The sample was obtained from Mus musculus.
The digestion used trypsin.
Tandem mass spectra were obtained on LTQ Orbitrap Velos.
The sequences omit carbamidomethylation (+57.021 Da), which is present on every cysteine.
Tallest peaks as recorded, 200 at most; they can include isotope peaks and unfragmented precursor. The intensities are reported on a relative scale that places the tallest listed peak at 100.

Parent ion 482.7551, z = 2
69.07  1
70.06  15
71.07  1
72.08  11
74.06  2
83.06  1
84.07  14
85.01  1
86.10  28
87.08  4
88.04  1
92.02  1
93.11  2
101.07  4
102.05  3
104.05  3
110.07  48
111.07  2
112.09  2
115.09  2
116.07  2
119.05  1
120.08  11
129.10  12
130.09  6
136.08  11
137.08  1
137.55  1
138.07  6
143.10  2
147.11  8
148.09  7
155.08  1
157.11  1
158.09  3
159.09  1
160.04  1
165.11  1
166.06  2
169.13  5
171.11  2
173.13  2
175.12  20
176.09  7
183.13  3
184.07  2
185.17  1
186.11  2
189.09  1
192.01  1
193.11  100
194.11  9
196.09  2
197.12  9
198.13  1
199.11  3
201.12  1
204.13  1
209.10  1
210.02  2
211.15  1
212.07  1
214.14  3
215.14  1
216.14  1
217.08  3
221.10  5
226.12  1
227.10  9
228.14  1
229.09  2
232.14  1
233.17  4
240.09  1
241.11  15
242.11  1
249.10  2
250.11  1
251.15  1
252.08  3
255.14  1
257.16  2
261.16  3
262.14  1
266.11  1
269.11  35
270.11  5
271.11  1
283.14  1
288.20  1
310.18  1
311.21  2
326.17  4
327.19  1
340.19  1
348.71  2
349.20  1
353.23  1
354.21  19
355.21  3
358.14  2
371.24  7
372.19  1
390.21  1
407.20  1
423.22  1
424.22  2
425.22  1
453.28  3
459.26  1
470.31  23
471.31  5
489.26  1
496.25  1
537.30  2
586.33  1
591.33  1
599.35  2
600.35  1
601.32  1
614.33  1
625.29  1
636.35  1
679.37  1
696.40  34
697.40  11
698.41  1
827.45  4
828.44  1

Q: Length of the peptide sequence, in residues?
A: Peptide length = 8 residues.

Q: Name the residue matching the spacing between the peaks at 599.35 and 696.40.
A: The gap comes to 97.05. The residue that fits is proline (P), residue mass 97.05.

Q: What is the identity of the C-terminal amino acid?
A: Residue: arginine (R).

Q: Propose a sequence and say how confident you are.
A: HMPEVPVR [confident]

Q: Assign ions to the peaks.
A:
70.06: immonium P
71.07: immonium P isotope
72.08: immonium V
102.05: immonium E
104.05: immonium M
110.07: immonium H
111.07: immonium H isotope
112.09: immonium R-NH3
158.09: y1-NH3
175.12: y1
199.11: internal PE-CO
227.10: internal PE
241.11: a2
257.16: y2-NH3
269.11: b2
326.17: internal PEV
340.19: y6-NH3 2+
348.71: y6 2+
353.23: y3-H2O
354.21: y3-NH3
355.21: y3-NH3 isotope
358.14: internal MPE
371.24: y3
453.28: y4-NH3
470.31: y4
471.31: y4 isotope
599.35: y5
679.37: y6-NH3
696.40: y6
697.40: y6 isotope
698.41: y6 2nd isotope
827.45: y7

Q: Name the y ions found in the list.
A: y1, y3, y4, y5, y6 and y7.

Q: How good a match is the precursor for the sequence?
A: Theoretical m/z 482.7553; mass error -0.4 ppm.

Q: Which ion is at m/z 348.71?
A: m/z 348.71 represents y6 2+, namely the last 6 residues (PEVPVR), charge 2+.

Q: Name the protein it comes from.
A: Retinal guanylyl cyclase 1 (Gucy2e, P52785), residues 970 to 977 (not unique: other genes encoding it, 1).